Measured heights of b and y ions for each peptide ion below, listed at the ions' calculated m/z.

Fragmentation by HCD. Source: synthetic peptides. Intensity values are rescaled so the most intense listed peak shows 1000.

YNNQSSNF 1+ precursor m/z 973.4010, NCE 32
278.114; 1000 <b_2> / 280.129; 150 <y_2> / 392.156; 500 <b_3> / 520.215; 310 <b_4> / 607.247; 100 <b_5>

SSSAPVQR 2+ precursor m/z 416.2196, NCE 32
175.071; 160 <b_2> / 175.119; 170 <y_1> / 250.153; 430 <y_4++> / 262.103; 30 <b_3> / 285.672; 20 <y_5++> / 303.178; 80 <y_2> / 402.246; 110 <y_3> / 499.299; 1000 <y_4>
570.336; 220 <y_5> / 657.368; 540 <y_6> / 744.400; 30 <y_7>

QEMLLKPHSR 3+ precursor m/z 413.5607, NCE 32
175.119; 60 <y_1> / 200.109; 40 <y_3++> / 248.635; 230 <y_4++> / 258.108; 20 <b_2> / 262.151; 80 <y_2> / 312.682; 140 <y_5++> / 369.224; 70 <y_6++> / 389.149; 20 <b_3>
399.210; 150 <y_3> / 425.767; 90 <y_7++> / 491.287; 70 <y_8++> / 496.263; 1000 <y_4> / 624.358; 130 <y_5> / 737.442; 90 <y_6> / 850.526; 20 <y_7>

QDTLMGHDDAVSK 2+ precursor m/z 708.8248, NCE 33
147.113; 360 <y_1> / 234.145; 1000 <y_2> / 244.093; 400 <b_2> / 333.213; 120 <y_3> / 345.140; 320 <b_3> / 386.185; 60 <y_7++> / 404.250; 230 <y_4> / 414.696; 80 <y_8++>
458.225; 90 <b_4> / 480.216; 180 <y_9++> / 507.203; 20 <b_9++> / 519.277; 170 <y_5> / 536.758; 80 <y_10++> / 542.722; 20 <b_10++> / 587.282; 200 <y_11++> / 589.265; 20 <b_5>
634.304; 230 <y_6> / 635.772; 20 <b_12++> / 644.796; 60 <y_12++> / 771.363; 220 <y_7> / 783.345; 30 <b_7> / 828.385; 810 <y_8> / 898.372; 20 <b_8> / 959.425; 590 <y_9>
1013.399; 50 <b_9> / 1072.509; 150 <y_10> / 1084.436; 90 <b_10> / 1173.557; 140 <y_11> / 1183.505; 80 <b_11> / 1270.537; 30 <b_12> / 1288.584; 60 <y_12>